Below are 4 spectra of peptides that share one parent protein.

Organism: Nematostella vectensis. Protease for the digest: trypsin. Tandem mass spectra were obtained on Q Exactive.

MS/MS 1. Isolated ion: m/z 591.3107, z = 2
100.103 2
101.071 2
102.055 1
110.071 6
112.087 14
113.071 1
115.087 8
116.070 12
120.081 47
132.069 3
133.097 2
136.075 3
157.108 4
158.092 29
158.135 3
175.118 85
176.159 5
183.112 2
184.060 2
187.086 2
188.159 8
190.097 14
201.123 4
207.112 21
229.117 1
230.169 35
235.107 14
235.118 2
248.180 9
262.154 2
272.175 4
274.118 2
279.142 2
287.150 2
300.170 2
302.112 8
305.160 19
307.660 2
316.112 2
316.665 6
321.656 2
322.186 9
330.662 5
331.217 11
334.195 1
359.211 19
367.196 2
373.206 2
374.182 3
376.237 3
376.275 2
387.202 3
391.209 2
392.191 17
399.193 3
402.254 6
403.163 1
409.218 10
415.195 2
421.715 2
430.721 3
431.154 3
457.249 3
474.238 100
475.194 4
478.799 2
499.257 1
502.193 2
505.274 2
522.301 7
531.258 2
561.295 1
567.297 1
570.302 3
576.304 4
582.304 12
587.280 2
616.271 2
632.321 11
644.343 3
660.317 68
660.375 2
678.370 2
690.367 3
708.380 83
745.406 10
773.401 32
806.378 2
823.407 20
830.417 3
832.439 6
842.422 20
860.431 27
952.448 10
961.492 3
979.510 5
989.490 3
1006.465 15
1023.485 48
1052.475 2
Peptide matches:
1. [TMT6plex]-EDWISFR [99%]
Ions assigned:
| m/z | ion |
|---|---|
| 474.238 | b_2 |
| 175.118 | y_1 |
| 708.380 | y_5 |
| 660.317 | b_3 |
| 120.081 | immonium F |
| 230.169 | intact tag |
| 773.401 | b_4 |
| 158.092 | y_1-17 |
| 860.431 | b_5 |
| 207.112 | int. SF-28 |
| 823.407 | y_6 |
| 842.422 | b_5-18 |
| 305.160 | y_2-17 |
| 359.211 | b_1 |
| 392.191 | y_3-17 |
| 235.107 | int. SF |
| 112.087 | immonium R-17 |
| 582.304 | parent-18^2+ |
| 331.217 | a_1 |
| 632.321 | a_3 |
| 409.218 | y_3 |
| 745.406 | a_4 |
| 322.186 | y_2 |
| 302.112 | int. DW |
| 522.301 | y_4 |
| 832.439 | a_5 |
| 201.123 | int. IS |
| 157.108 | y_1-18 |
| 272.175 | int. WI-28 |
| 690.367 | y_5-18 |
| 989.490 | b_6-18 |
| 387.202 | int. WIS |
| 505.274 | y_4-17 |
| 391.209 | y_3-18 |
| 806.378 | y_6-17 |
| 300.170 | int. WI |
| 183.112 | int. IS-18 |
| 274.118 | int. DW-28 |
| 415.195 | int. DWI |
| 102.055 | immonium E |

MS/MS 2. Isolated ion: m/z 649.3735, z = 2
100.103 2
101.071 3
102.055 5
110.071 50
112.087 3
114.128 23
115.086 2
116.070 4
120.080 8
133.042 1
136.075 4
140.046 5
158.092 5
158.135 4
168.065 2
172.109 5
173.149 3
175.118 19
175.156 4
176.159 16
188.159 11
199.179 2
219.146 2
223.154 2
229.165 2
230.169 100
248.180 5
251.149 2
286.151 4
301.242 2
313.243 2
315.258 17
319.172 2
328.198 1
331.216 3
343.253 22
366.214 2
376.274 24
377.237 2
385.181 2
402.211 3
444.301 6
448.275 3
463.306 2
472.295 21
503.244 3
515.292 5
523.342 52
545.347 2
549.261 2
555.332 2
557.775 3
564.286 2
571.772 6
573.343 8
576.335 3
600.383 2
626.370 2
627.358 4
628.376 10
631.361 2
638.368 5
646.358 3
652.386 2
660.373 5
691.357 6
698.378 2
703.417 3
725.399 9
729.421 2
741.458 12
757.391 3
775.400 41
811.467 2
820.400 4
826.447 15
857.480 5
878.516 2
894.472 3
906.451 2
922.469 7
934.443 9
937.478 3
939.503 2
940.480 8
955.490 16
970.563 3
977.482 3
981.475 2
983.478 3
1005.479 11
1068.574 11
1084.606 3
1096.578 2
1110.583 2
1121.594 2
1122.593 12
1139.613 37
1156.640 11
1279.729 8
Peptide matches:
1. [TMT6plex]-LETSDFK[TMT6plex] [99%]
Ions assigned:
| m/z | ion |
|---|---|
| 230.169 | intact tag |
| 523.342 | y_2 |
| 775.400 | b_5 |
| 376.274 | y_1 |
| 343.253 | b_1 |
| 472.295 | b_2 |
| 315.258 | a_1 |
| 955.490 | y_6 |
| 826.447 | y_5 |
| 725.399 | y_4 |
| 120.080 | immonium F |
| 573.343 | b_3 |
| 922.469 | b_6 |
| 444.301 | a_2 |
| 638.368 | y_3 |
| 660.373 | b_4 |
| 102.055 | immonium E |
| 937.478 | y_6-18 |
| 894.472 | a_6 |
| 757.391 | b_5-18 |
| 545.347 | a_3 |
| 555.332 | b_3-18 |

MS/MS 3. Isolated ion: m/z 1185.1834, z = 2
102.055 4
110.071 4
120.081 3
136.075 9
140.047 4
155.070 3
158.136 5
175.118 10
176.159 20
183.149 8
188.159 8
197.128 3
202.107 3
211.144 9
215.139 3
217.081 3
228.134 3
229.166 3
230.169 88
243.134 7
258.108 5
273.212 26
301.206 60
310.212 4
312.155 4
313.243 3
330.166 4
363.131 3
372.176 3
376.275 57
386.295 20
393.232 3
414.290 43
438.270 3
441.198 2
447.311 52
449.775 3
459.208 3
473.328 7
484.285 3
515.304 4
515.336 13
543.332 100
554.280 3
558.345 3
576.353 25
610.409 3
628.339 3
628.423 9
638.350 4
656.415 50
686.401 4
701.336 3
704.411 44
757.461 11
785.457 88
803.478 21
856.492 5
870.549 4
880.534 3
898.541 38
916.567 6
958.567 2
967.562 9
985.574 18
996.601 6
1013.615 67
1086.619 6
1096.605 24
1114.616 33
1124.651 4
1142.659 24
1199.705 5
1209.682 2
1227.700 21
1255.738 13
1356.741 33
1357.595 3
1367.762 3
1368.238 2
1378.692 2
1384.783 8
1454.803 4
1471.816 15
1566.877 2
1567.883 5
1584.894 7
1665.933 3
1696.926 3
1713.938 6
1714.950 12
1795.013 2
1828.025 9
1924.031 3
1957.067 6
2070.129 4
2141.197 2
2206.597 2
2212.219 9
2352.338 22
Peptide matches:
1. [TMT6plex]-AIEIELSEIEPLVQEAK[TMT6plex] [99%]
Ions assigned:
| m/z | ion |
|---|---|
| 543.332 | b_3 |
| 230.169 | intact tag |
| 785.457 | b_5 |
| 1013.615 | y_7 |
| 301.206 | b_1 |
| 376.275 | y_1 |
| 447.311 | y_2 |
| 656.415 | b_4 |
| 704.411 | y_4 |
| 414.290 | b_2 |
| 898.541 | b_6 |
| 1114.616 | b_8 |
| 1356.741 | b_10 |
| 273.212 | a_1 |
| 576.353 | y_3 |
| 1096.605 | b_8-18 |
| 1142.659 | y_8 |
| 803.478 | y_5 |
| 1227.700 | b_9 |
| 386.295 | a_2 |
| 985.574 | b_7 |
| 1471.816 | y_11 |
| 515.336 | a_3 |
| 1255.738 | y_9 |
| 1714.950 | y_13 isotope |
| 757.461 | a_5 |
| 628.423 | a_4 |
| 967.562 | b_7-18 |
| 211.144 | int. PL |
| 183.149 | int. PL-28 |
| 1384.783 | y_10 |
| 1584.894 | y_12 |
| 243.134 | int. IE |
| 916.567 | y_6 |
| 1713.938 | y_13 |
| 1086.619 | a_8 |
| 1199.705 | a_9 |
| 1567.883 | y_12-17 |
| 258.108 | int. QE |
| 870.549 | a_6 |
| 102.055 | immonium E |
| 312.155 | int. ELS-18 |
| 1124.651 | y_8-18 |
| 638.350 | int. PLVQEA |
| 686.401 | y_4-18 |
| 330.166 | int. ELS |
| 310.212 | int. PLV |
| 459.208 | int. ELSE |
| 215.139 | int. IE-28 |
| 1696.926 | y_13-17 |
| 372.176 | int. EIE |
| 880.534 | b_6-18 |
| 228.134 | int. VQ |
| 217.081 | int. SE |
| 438.270 | int. PLVQ |
| 1367.762 | y_10-17 |
| 1665.933 | b_13 |
| 558.345 | y_3-18 |
| 1209.682 | b_9-18 |
| 1566.877 | b_12 |

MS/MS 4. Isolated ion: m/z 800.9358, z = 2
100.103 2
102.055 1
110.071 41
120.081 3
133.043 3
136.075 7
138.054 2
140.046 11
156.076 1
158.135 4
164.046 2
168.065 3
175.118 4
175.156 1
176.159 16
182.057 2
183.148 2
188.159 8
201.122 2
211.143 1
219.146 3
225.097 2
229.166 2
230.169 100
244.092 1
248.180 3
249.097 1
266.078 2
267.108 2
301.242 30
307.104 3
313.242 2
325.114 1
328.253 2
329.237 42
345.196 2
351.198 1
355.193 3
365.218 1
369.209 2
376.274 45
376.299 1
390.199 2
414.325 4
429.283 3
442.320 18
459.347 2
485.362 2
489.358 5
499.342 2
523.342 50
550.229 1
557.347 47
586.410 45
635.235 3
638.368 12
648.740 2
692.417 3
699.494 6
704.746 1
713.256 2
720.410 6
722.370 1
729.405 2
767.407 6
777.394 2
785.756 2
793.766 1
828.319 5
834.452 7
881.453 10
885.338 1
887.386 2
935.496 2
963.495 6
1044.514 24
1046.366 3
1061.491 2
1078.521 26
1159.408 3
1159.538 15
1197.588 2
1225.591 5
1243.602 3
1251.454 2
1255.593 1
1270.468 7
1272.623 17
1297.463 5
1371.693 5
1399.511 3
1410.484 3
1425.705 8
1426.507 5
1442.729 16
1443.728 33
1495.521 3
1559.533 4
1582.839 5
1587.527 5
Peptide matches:
1. [TMT6plex]-VIDYNEDFK[TMT6plex] [99%]
Ions assigned:
| m/z | ion |
|---|---|
| 230.169 | intact tag |
| 523.342 | y_2 |
| 557.347 | b_3 |
| 376.274 | y_1 |
| 329.237 | b_1 |
| 301.242 | a_1 |
| 1078.521 | b_7 |
| 1044.514 | y_6 |
| 442.320 | b_2 |
| 1272.623 | y_8 |
| 1159.538 | y_7 |
| 638.368 | y_3 |
| 881.453 | y_5 |
| 136.075 | immonium Y |
| 834.452 | b_5 |
| 720.410 | b_4 |
| 963.495 | b_6 |
| 767.407 | y_4 |
| 1225.591 | b_8 |
| 414.325 | a_2 |
| 692.417 | a_4 |
| 120.081 | immonium F |
| 1197.588 | a_8 |
| 935.496 | a_6 |
| 1061.491 | b_7-17 |
| 1255.593 | y_8-17 |
| 244.092 | int. NE |
| 102.055 | immonium E |

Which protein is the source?
Cytoplasmic dynein 2 heavy chain 1 (NEMVEDRAFT_v1g244113, A7SBE7).